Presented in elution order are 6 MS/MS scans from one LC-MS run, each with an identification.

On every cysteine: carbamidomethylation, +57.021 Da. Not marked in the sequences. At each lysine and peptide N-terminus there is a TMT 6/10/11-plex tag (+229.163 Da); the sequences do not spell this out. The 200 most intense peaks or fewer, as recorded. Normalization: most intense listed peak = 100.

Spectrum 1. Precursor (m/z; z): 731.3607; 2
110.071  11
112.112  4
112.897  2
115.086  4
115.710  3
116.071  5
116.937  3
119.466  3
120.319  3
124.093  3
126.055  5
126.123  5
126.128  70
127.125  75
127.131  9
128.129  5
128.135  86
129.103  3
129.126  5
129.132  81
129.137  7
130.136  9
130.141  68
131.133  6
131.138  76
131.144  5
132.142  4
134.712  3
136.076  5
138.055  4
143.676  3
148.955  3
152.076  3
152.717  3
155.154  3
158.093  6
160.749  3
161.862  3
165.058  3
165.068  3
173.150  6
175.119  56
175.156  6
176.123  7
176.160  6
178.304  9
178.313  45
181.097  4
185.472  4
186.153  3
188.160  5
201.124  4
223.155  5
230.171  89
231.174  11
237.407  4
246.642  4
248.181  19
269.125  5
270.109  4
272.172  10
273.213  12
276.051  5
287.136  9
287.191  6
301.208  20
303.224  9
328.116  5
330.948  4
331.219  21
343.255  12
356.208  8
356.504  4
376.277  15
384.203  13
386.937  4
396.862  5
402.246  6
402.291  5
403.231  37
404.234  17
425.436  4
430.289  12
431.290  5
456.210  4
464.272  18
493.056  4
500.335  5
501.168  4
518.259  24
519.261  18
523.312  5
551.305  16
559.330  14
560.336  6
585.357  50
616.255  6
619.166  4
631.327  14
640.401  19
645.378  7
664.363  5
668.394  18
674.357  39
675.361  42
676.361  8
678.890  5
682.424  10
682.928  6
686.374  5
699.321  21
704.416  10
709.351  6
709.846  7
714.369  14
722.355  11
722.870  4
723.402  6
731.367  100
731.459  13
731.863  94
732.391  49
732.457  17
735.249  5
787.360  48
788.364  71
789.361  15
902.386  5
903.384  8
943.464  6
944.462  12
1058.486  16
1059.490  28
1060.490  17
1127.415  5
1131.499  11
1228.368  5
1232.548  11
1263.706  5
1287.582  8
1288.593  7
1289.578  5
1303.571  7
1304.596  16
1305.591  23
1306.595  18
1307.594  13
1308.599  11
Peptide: TVEDGPDDVER with an M+1 precursor
How sure: 0.99
Taxon: Arabidopsis thaliana
Peak annotations: 175.119 -> y1; 403.231 -> y3; 518.259 -> y4; 787.360 -> y7; 902.386 -> y8; 331.219 -> b1; 430.289 -> b2; 559.330 -> b3; 674.357 -> b4; 943.464 -> b7; 1058.486 -> b8; 158.093 -> y1-NH3; 287.136 -> y2-NH3; 616.255 -> y5-NH3; 303.224 -> a1; 402.291 -> a2; 270.109 -> internal-DGP; 328.116 -> internal-PDD; 230.171 -> intact tag; 126.123 -> reporter ion; 126.128 -> reporter ion; 127.125 -> reporter ion; 127.131 -> reporter ion; 128.129 -> reporter ion; 128.135 -> reporter ion; 129.126 -> reporter ion; 129.132 -> reporter ion; 129.137 -> reporter ion; 130.136 -> reporter ion; 130.141 -> reporter ion; 131.133 -> reporter ion; 131.138 -> reporter ion; 131.144 -> reporter ion; 132.142 -> reporter ion iso1; 176.123 -> y1 iso1; 231.174 -> intact tag iso1; 404.234 -> y3 iso1; 431.290 -> b2 iso1; 519.261 -> y4 iso1; 560.336 -> b3 iso1; 675.361 -> b4 iso1; 676.361 -> b4 iso2; 788.364 -> y7 iso1; 789.361 -> y7 iso2; 903.384 -> y8 iso1; 944.462 -> b7 iso1; 1059.490 -> b8 iso1; 1060.490 -> b8 iso2

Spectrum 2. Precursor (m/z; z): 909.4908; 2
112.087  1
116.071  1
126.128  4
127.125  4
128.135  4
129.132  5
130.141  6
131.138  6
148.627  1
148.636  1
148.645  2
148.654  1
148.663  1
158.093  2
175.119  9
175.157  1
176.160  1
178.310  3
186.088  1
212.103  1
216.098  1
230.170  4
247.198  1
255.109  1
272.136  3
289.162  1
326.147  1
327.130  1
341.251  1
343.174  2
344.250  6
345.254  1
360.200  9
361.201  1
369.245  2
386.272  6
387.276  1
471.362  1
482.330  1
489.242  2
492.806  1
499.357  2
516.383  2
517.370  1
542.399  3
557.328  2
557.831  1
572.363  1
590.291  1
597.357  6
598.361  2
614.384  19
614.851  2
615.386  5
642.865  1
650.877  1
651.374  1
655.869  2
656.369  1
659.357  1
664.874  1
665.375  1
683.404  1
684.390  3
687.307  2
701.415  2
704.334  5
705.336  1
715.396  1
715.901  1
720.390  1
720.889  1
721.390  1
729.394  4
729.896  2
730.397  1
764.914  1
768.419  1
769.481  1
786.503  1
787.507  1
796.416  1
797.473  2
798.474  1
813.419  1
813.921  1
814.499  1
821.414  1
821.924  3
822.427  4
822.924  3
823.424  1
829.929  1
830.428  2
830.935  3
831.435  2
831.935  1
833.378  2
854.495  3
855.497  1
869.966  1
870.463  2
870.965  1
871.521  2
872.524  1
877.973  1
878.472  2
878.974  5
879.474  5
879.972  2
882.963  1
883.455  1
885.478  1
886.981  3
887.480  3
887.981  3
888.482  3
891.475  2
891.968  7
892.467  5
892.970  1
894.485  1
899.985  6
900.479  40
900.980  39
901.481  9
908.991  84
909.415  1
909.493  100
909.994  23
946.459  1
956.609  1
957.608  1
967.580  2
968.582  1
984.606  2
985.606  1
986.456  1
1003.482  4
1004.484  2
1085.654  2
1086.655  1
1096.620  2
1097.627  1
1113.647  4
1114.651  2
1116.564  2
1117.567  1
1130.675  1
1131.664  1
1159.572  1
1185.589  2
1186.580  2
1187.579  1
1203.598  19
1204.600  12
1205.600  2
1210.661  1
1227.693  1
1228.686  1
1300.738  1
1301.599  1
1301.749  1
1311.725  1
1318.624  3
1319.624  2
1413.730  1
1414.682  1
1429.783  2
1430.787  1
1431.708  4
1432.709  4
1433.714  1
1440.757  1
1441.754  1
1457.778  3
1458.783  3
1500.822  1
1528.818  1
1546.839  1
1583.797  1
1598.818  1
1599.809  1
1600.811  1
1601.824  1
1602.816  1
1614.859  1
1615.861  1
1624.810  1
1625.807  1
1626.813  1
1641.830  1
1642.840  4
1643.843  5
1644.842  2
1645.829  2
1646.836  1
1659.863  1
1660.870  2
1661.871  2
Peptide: RLDSIGLENTEANR with an M+1 precursor
How sure: 0.99
Peak annotations: 175.119 -> y1; 289.162 -> y2; 360.200 -> y3; 489.242 -> y4; 590.291 -> y5; 704.334 -> y6; 833.378 -> y7; 946.459 -> y8; 1003.482 -> y9; 1116.564 -> y10; 1203.598 -> y11; 1318.624 -> y12; 1431.708 -> y13; 386.272 -> b1; 499.357 -> b2; 614.384 -> b3; 701.415 -> b4; 814.499 -> b5; 871.521 -> b6; 984.606 -> b7; 492.806 -> b7 2+; 1113.647 -> b8; 557.328 -> b8 2+; 1227.693 -> b9; 664.874 -> b10 2+; 1457.778 -> b11; 729.394 -> b11 2+; 1528.818 -> b12; 764.914 -> b12 2+; 158.093 -> y1-NH3; 272.136 -> y2-NH3; 343.174 -> y3-NH3; 687.307 -> y6-NH3; 986.456 -> y9-NH3; 1185.589 -> y11-H2O; 1186.580 -> y11-NH3; 1301.599 -> y12-NH3; 1414.682 -> y13-NH3; 482.330 -> b2-NH3; 597.357 -> b3-NH3; 683.404 -> b4-H2O; 684.390 -> b4-NH3; 797.473 -> b5-NH3; 854.495 -> b6-NH3; 967.580 -> b7-NH3; 1096.620 -> b8-NH3; 1210.661 -> b9-NH3; 655.869 -> b10-H2O 2+; 1440.757 -> b11-NH3; 720.390 -> b11-H2O 2+; 813.419 -> b13-NH3 2+; 471.362 -> a2; 786.503 -> a5; 956.609 -> a7; 1085.654 -> a8; 1429.783 -> a11; 1500.822 -> a12; 899.985 -> p-H2O 2+; 900.479 -> p-NH3 2+; 908.991 -> p 2+; 186.088 -> internal-AN; 216.098 -> internal-NT; 112.087 -> imm R-NH3; 230.170 -> intact tag; 126.128 -> reporter ion; 127.125 -> reporter ion; 128.135 -> reporter ion; 129.132 -> reporter ion; 130.141 -> reporter ion; 131.138 -> reporter ion; 361.201 -> y3 iso1; 387.276 -> b1 iso1; 557.831 -> b8 2+ iso1; 598.361 -> b3-NH3 iso1; 615.386 -> b3 iso1; 656.369 -> b10-H2O 2+ iso1; 665.375 -> b10 2+ iso1; 705.336 -> y6 iso1; 720.889 -> b11-H2O 2+ iso1; 721.390 -> b11-H2O 2+ iso2; 729.896 -> b11 2+ iso1; 730.397 -> b11 2+ iso2; 787.507 -> a5 iso1; 798.474 -> b5-NH3 iso1; 813.921 -> b13-NH3 2+ iso1; 855.497 -> b6-NH3 iso1; 872.524 -> b6 iso1; 900.980 -> p-NH3 2+ iso1; 901.481 -> p-NH3 2+ iso2; 909.493 -> p 2+ iso1; 909.994 -> p 2+ iso2; 957.608 -> a7 iso1; 968.582 -> b7-NH3 iso1; 985.606 -> b7 iso1; 1004.484 -> y9 iso1; 1086.655 -> a8 iso1; 1097.627 -> b8-NH3 iso1; 1114.651 -> b8 iso1; 1117.567 -> y10 iso1; 1187.579 -> y11-NH3 iso1; 1204.600 -> y11 iso1; 1205.600 -> y11 iso2; 1228.686 -> b9 iso1; 1319.624 -> y12 iso1; 1430.787 -> a11 iso1; 1432.709 -> y13 iso1; 1433.714 -> y13 iso2; 1441.754 -> b11-NH3 iso1; 1458.783 -> b11 iso1

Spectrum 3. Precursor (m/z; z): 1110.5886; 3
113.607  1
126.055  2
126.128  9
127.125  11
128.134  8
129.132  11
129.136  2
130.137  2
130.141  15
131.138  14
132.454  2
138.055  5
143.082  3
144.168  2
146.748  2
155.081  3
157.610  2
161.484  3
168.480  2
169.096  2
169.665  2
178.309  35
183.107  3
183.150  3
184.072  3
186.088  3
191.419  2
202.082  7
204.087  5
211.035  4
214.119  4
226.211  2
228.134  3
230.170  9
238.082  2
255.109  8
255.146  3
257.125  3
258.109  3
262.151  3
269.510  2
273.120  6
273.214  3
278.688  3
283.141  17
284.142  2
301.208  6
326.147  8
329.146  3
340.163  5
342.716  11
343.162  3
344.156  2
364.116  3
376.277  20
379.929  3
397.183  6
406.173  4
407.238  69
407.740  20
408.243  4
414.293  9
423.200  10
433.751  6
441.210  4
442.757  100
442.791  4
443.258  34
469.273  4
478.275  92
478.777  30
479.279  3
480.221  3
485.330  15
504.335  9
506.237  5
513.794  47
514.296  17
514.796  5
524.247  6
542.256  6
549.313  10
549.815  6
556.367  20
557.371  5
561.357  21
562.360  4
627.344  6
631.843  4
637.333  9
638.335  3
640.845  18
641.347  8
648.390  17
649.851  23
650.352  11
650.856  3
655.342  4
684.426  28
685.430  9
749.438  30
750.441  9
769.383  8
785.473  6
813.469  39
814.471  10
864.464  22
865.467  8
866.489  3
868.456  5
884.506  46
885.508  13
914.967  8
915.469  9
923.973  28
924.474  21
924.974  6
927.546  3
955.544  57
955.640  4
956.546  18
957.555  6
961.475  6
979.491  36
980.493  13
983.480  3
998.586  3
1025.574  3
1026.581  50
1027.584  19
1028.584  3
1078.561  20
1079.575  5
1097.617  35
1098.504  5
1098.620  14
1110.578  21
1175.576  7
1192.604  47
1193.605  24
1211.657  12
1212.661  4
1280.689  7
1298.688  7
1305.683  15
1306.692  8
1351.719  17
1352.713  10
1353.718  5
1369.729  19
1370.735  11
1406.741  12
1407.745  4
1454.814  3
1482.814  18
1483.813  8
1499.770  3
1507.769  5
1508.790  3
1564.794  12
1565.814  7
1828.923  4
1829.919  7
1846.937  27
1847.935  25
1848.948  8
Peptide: ALAAQEAAAANSAIPGQGTTINVDDTSGGAK with an M+1 precursor
How sure: 0.99
Taxon: Arabidopsis thaliana
Peak annotations: 376.277 -> y1; 504.335 -> y3; 561.357 -> y4; 648.390 -> y5; 749.438 -> y6; 864.464 -> y7; 979.491 -> y8; 1078.561 -> y9; 1192.604 -> y10; 1305.683 -> y11; 1406.741 -> y12; 1564.794 -> y14; 1846.937 -> y17; 923.973 -> y17 2+; 301.208 -> b1; 414.293 -> b2; 485.330 -> b3; 556.367 -> b4; 684.426 -> b5; 813.469 -> b6; 884.506 -> b7; 955.544 -> b8; 1026.581 -> b9; 1097.617 -> b10; 1211.657 -> b11; 1298.688 -> b12; 1369.729 -> b13; 1482.814 -> b14; 961.475 -> y8-H2O; 1175.576 -> y10-NH3; 1828.923 -> y17-H2O; 1829.919 -> y17-NH3; 914.967 -> y17-H2O 2+; 866.489 -> b7-H2O; 1280.689 -> b12-H2O; 1351.719 -> b13-H2O; 273.214 -> a1; 785.473 -> a6; 927.546 -> a8; 998.586 -> a9; 1454.814 -> a14; 143.082 -> internal-AA; 155.081 -> internal-PG; 184.072 -> internal-NS-H2O; 186.088 -> internal-AN; 202.082 -> internal-NS; 214.119 -> internal-NV; 228.134 -> internal-IN; 255.109 -> internal-ANS-H2O; 257.125 -> internal-AAN; 258.109 -> internal-QE; 273.120 -> internal-ANS; 283.141 -> internal-PGQ; 329.146 -> internal-AQE; 340.163 -> internal-PGQG; 343.162 -> internal-EAAA; 344.156 -> internal-AANS; 441.210 -> internal-PGQGT; 542.256 -> internal-PGQGTT; 230.170 -> intact tag; 126.128 -> reporter ion; 127.125 -> reporter ion; 128.134 -> reporter ion; 129.132 -> reporter ion; 129.136 -> reporter ion; 130.137 -> reporter ion; 130.141 -> reporter ion; 131.138 -> reporter ion; 284.142 -> internal-PGQ iso1; 557.371 -> b4 iso1; 562.360 -> y4 iso1; 685.430 -> b5 iso1; 750.441 -> y6 iso1; 814.471 -> b6 iso1; 865.467 -> y7 iso1; 885.508 -> b7 iso1; 915.469 -> y17-H2O 2+ iso1; 924.474 -> y17 2+ iso1; 924.974 -> y17 2+ iso2; 956.546 -> b8 iso1; 957.555 -> b8 iso2; 980.493 -> y8 iso1; 1027.584 -> b9 iso1; 1028.584 -> b9 iso2; 1098.620 -> b10 iso1; 1193.605 -> y10 iso1; 1212.661 -> b11 iso1; 1306.692 -> y11 iso1; 1352.713 -> b13-H2O iso1; 1353.718 -> b13-H2O iso2; 1370.735 -> b13 iso1; 1407.745 -> y12 iso1; 1483.813 -> b14 iso1; 1847.935 -> y17 iso1; 1848.948 -> y17 iso2

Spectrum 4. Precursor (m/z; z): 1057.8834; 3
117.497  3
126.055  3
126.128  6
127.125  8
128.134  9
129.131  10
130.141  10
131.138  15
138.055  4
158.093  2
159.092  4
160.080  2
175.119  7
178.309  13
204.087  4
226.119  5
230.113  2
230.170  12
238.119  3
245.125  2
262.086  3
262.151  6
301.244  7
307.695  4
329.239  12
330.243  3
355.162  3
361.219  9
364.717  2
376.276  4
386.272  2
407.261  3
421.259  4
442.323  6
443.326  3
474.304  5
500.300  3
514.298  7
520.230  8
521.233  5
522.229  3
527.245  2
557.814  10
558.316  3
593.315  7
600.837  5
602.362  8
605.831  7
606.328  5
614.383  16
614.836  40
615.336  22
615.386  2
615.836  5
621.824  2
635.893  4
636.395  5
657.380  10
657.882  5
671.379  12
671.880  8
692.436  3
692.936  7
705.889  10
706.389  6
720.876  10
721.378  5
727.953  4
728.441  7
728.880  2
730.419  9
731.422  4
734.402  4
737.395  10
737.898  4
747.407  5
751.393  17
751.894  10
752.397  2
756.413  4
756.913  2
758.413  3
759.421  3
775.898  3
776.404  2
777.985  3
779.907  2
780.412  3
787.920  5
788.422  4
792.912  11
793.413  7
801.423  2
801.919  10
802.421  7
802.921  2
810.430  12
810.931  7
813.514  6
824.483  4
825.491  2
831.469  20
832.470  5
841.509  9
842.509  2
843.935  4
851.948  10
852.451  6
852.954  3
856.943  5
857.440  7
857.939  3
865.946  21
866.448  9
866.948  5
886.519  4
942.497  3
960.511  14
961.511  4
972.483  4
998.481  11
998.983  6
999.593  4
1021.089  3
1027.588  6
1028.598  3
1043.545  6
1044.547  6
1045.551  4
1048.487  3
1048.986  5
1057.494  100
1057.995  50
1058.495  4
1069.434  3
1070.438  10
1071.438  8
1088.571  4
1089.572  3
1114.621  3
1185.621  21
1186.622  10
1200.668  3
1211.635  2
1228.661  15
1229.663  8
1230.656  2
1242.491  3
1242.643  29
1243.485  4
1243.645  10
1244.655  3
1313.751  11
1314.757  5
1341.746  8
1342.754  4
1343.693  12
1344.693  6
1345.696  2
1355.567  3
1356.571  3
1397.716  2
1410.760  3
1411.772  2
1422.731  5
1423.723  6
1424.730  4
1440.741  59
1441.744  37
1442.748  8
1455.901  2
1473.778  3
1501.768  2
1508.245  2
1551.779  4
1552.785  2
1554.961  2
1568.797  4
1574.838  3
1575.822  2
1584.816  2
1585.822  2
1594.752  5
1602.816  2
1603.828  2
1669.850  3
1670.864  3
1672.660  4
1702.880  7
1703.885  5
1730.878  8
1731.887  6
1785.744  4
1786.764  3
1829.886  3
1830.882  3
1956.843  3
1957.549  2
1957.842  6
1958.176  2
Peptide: RLDNIWSNICTQPTGPQETQQIVSR with an M+1 precursor
How sure: 0.99
Peak annotations: 175.119 -> y1; 262.151 -> y2; 361.219 -> y3; 474.304 -> y4; 602.362 -> y5; 730.419 -> y6; 831.469 -> y7; 960.511 -> y8; 1088.571 -> y9; 1185.621 -> y10; 593.315 -> y10 2+; 1242.643 -> y11; 621.824 -> y11 2+; 1343.693 -> y12; 1440.741 -> y13; 720.876 -> y13 2+; 1568.797 -> y14; 1669.850 -> y15; 1829.886 -> y16; 386.272 -> b1; 614.383 -> b3; 307.695 -> b3 2+; 364.717 -> b4 2+; 841.509 -> b5; 421.259 -> b5 2+; 1027.588 -> b6; 514.298 -> b6 2+; 1114.621 -> b7; 557.814 -> b7 2+; 1228.661 -> b8; 614.836 -> b8 2+; 1341.746 -> b9; 671.379 -> b9 2+; 1501.768 -> b10; 751.393 -> b10 2+; 1602.816 -> b11; 801.919 -> b11 2+; 1730.878 -> b12; 865.946 -> b12 2+; 158.093 -> y1-NH3; 245.125 -> y2-NH3; 942.497 -> y8-H2O; 1422.731 -> y13-H2O; 1423.723 -> y13-NH3; 1551.779 -> y14-NH3; 775.898 -> y14-H2O 2+; 824.483 -> b5-NH3; 1211.635 -> b8-NH3; 605.831 -> b8-H2O 2+; 1584.816 -> b11-H2O; 792.912 -> b11-H2O 2+; 856.943 -> b12-H2O 2+; 857.440 -> b12-NH3 2+; 813.514 -> a5; 999.593 -> a6; 1200.668 -> a8; 1313.751 -> a9; 1473.778 -> a10; 1574.838 -> a11; 1702.880 -> a12; 1585.822 -> p 2+; 226.119 -> internal-QP; 230.113 -> internal-TQ; 262.086 -> internal-CT; 355.162 -> internal-PQE; 159.092 -> imm W; 230.170 -> intact tag; 126.128 -> reporter ion; 127.125 -> reporter ion; 128.134 -> reporter ion; 129.131 -> reporter ion; 130.141 -> reporter ion; 131.138 -> reporter ion; 558.316 -> b7 2+ iso1; 606.328 -> b8-H2O 2+ iso1; 615.336 -> b8 2+ iso1; 615.386 -> b3 iso1; 615.836 -> b8 2+ iso2; 671.880 -> b9 2+ iso1; 721.378 -> y13 2+ iso1; 731.422 -> y6 iso1; 751.894 -> b10 2+ iso1; 752.397 -> b10 2+ iso2; 776.404 -> y14-H2O 2+ iso1; 793.413 -> b11-H2O 2+ iso1; 802.421 -> b11 2+ iso1; 802.921 -> b11 2+ iso2; 825.491 -> b5-NH3 iso1; 832.470 -> y7 iso1; 842.509 -> b5 iso1; 857.939 -> b12-NH3 2+ iso1; 866.448 -> b12 2+ iso1; 866.948 -> b12 2+ iso2; 961.511 -> y8 iso1; 1028.598 -> b6 iso1; 1089.572 -> y9 iso1; 1186.622 -> y10 iso1; 1229.663 -> b8 iso1; 1230.656 -> b8 iso2; 1243.645 -> y11 iso1; 1244.655 -> y11 iso2; 1314.757 -> a9 iso1; 1342.754 -> b9 iso1; 1344.693 -> y12 iso1; 1345.696 -> y12 iso2; 1424.730 -> y13-NH3 iso1; 1441.744 -> y13 iso1; 1442.748 -> y13 iso2; 1552.785 -> y14-NH3 iso1; 1603.828 -> b11 iso1; 1670.864 -> y15 iso1; 1703.885 -> a12 iso1; 1731.887 -> b12 iso1; 1830.882 -> y16 iso1

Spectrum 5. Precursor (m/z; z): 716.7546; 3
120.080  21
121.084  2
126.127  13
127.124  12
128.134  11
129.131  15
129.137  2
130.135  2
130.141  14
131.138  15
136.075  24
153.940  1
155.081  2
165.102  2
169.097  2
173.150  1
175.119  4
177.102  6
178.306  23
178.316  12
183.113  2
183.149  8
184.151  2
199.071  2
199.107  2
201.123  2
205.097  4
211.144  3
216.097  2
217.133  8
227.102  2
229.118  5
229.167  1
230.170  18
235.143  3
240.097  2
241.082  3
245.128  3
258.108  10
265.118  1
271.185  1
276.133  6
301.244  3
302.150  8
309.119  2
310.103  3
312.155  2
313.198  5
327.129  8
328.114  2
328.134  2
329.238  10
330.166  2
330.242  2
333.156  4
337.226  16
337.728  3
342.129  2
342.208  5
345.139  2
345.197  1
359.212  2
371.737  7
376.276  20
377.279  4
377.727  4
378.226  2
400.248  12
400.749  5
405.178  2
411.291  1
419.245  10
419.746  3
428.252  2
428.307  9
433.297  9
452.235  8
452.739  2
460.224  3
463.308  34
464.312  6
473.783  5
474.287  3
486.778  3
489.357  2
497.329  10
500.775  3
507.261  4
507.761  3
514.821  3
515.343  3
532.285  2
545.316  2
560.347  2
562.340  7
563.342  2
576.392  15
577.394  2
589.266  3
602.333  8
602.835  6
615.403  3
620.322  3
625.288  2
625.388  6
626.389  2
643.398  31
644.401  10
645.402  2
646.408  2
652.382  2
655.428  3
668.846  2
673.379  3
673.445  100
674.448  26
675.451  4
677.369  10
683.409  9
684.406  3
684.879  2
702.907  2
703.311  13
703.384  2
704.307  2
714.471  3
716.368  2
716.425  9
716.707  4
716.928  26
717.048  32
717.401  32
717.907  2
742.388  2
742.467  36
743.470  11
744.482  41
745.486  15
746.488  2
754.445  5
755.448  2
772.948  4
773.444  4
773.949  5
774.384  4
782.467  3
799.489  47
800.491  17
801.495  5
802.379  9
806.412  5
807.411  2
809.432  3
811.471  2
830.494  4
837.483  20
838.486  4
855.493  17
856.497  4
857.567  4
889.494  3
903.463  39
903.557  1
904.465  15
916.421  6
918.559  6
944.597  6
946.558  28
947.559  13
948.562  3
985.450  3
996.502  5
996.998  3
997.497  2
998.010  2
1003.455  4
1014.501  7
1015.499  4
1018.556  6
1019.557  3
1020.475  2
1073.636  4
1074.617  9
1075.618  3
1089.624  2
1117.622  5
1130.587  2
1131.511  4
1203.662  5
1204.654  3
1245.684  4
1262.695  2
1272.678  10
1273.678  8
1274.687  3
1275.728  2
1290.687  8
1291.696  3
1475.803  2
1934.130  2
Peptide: VVSQVGFQESIAPLSK with an M+1 precursor
How sure: 0.99
Peak annotations: 376.276 -> y1; 463.308 -> y2; 576.392 -> y3; 673.445 -> y4; 337.226 -> y4 2+; 744.482 -> y5; 857.567 -> y6; 944.597 -> y7; 1073.636 -> y8; 329.238 -> b1; 428.307 -> b2; 515.343 -> b3; 643.398 -> b4; 742.467 -> b5; 799.489 -> b6; 946.558 -> b7; 1074.617 -> b8; 1203.662 -> b9; 1290.687 -> b10; 655.428 -> y4-H2O; 497.329 -> b3-H2O; 625.388 -> b4-H2O; 782.467 -> b6-NH3; 1272.678 -> b10-H2O; 301.244 -> a1; 615.403 -> a4; 714.471 -> a5; 918.559 -> a7; 1262.695 -> a10; 716.425 -> p 3+; 169.097 -> internal-AP; 177.102 -> internal-GF-CO; 183.113 -> internal-SI-H2O; 183.149 -> internal-PL-CO; 201.123 -> internal-SI; 205.097 -> internal-GF; 211.144 -> internal-PL; 216.097 -> internal-SQ; 240.097 -> internal-QE-H2O; 258.108 -> internal-QE; 276.133 -> internal-FQ; 312.155 -> internal-ESI-H2O; 327.129 -> internal-QES-H2O; 330.166 -> internal-ESI; 333.156 -> internal-GFQ; 345.139 -> internal-QES; 405.178 -> internal-FQE; 120.080 -> imm F; 230.170 -> intact tag; 126.127 -> reporter ion; 127.124 -> reporter ion; 128.134 -> reporter ion; 129.131 -> reporter ion; 129.137 -> reporter ion; 130.135 -> reporter ion; 130.141 -> reporter ion; 131.138 -> reporter ion; 121.084 -> imm F iso1; 184.151 -> internal-PL-CO iso1; 328.134 -> internal-QES-H2O iso1; 330.242 -> b1 iso1; 337.728 -> y4 2+ iso1; 377.279 -> y1 iso1; 464.312 -> y2 iso1; 577.394 -> y3 iso1; 626.389 -> b4-H2O iso1; 644.401 -> b4 iso1; 645.402 -> b4 iso2; 674.448 -> y4 iso1; 675.451 -> y4 iso2; 743.470 -> b5 iso1; 745.486 -> y5 iso1; 746.488 -> y5 iso2; 800.491 -> b6 iso1; 801.495 -> b6 iso2; 947.559 -> b7 iso1; 948.562 -> b7 iso2; 1075.618 -> b8 iso1; 1273.678 -> b10-H2O iso1; 1274.687 -> b10-H2O iso2; 1291.696 -> b10 iso1

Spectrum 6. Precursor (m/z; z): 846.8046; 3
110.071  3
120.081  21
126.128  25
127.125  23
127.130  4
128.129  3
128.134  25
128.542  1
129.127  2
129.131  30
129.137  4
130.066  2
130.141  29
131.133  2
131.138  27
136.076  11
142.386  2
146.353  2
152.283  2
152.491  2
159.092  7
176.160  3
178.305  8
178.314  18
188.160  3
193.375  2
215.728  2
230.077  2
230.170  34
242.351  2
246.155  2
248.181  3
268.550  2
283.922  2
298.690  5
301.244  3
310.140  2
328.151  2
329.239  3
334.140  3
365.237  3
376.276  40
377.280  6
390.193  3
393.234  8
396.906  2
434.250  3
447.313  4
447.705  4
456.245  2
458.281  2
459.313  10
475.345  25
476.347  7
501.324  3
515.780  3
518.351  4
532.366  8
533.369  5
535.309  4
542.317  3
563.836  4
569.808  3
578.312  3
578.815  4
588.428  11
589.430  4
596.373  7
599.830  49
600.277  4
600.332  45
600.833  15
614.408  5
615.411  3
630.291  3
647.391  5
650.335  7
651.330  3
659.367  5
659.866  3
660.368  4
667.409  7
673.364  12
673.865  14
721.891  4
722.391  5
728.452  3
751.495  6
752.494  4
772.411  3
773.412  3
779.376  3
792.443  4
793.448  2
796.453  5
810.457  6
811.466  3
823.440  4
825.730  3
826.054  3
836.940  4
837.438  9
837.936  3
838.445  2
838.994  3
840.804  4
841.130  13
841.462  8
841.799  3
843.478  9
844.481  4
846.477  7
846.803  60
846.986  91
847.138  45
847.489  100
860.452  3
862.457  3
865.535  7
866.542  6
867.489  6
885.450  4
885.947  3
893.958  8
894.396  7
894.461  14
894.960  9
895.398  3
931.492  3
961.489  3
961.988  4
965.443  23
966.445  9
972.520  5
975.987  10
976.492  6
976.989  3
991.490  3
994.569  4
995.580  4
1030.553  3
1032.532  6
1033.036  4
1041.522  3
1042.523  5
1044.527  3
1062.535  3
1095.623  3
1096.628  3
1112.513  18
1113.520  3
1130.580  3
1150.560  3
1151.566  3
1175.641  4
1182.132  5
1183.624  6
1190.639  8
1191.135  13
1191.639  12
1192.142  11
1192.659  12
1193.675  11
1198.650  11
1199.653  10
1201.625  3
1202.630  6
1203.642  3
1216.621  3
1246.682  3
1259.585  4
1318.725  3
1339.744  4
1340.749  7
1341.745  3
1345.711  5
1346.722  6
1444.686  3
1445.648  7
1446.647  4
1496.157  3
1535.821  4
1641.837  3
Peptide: YFKGEDFPTENYIVK with an M+1 precursor
How sure: 0.99
Peak annotations: 376.276 -> y1; 475.345 -> y2; 588.428 -> y3; 751.495 -> y4; 865.535 -> y5; 994.569 -> y6; 1095.623 -> y7; 1339.744 -> y9; 393.234 -> b1; 542.317 -> b5 2+; 1198.650 -> b6; 599.830 -> b6 2+; 1345.711 -> b7; 673.364 -> b7 2+; 721.891 -> b8 2+; 772.411 -> b9 2+; 836.940 -> b10 2+; 893.958 -> b11 2+; 1175.641 -> y8-NH3; 885.450 -> b11-NH3 2+; 365.237 -> a1; 840.804 -> p-NH3 3+; 310.140 -> internal-PTE-H2O; 328.151 -> internal-PTE; 120.081 -> imm F; 136.076 -> imm Y; 230.170 -> intact tag; 126.128 -> reporter ion; 127.125 -> reporter ion; 127.130 -> reporter ion; 128.129 -> reporter ion; 128.134 -> reporter ion; 129.127 -> reporter ion; 129.131 -> reporter ion; 129.137 -> reporter ion; 130.141 -> reporter ion; 131.133 -> reporter ion; 131.138 -> reporter ion; 377.280 -> y1 iso1; 476.347 -> y2 iso1; 589.430 -> y3 iso1; 600.332 -> b6 2+ iso1; 600.833 -> b6 2+ iso2; 673.865 -> b7 2+ iso1; 722.391 -> b8 2+ iso1; 752.494 -> y4 iso1; 837.438 -> b10 2+ iso1; 837.936 -> b10 2+ iso2; 838.445 -> b10 2+ iso3; 866.542 -> y5 iso1; 885.947 -> b11-NH3 2+ iso1; 894.461 -> b11 2+ iso1; 894.960 -> b11 2+ iso2; 995.580 -> y6 iso1; 1096.628 -> y7 iso1; 1199.653 -> b6 iso1; 1340.749 -> y9 iso1; 1341.745 -> y9 iso2; 1346.722 -> b7 iso1

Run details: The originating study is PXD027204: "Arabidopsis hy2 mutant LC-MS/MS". Organism of origin: Arabidopsis thaliana. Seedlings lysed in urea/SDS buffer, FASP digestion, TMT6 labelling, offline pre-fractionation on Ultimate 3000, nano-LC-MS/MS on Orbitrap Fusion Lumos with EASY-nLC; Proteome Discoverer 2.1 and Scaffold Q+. Digest: trypsin. MS2 spectra: HCD, acquired on Orbitrap Fusion Lumos.